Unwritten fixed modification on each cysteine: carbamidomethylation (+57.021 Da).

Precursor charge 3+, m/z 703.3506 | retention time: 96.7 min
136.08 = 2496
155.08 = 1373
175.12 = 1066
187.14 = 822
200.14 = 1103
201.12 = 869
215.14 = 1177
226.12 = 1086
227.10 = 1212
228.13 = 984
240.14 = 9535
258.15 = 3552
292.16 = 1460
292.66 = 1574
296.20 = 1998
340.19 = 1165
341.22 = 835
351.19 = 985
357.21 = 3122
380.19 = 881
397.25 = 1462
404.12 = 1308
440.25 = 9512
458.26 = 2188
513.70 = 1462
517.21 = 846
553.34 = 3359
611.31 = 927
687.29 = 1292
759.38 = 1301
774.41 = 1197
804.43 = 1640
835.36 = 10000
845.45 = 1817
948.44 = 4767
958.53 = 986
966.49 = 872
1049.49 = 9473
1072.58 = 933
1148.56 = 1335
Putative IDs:
#1 CENLIMFQNLANEEVRK (90%)
PTMs: only the fixed ones
Formula: C89H146N26O29S2
Precursor mass error: +5.2 ppm
Explained intensity: 8%
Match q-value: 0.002
Neutral mass: 2107.030 Da
Residues the ladder does not order: C1-N3, I5-Q8, N12-K17
Peak assignments:
* 404.12 = b3
* 517.21 = b4
* 774.41 = y6
* 845.45 = y7
* 958.53 = y8
* 1072.58 = y9

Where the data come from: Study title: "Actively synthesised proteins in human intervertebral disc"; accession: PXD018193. Sample source (organism): Homo sapiens. Experimental condition: material: annulus fibrosus; clinical group: adolescent idiopathic scoliosis (young, non-degenerated); treatment: ex vivo explant culture with heavy arginine and lysine in hypoxia (1% oxygen); time: 7 days; medium: arginine- and lysine-free alpha-MEM with 10% dialysed FBS, Arg6 and Lys4. Digestion: trypsin. The instrument was Orbitrap Fusion Lumos, and the fragmentation method was HCD.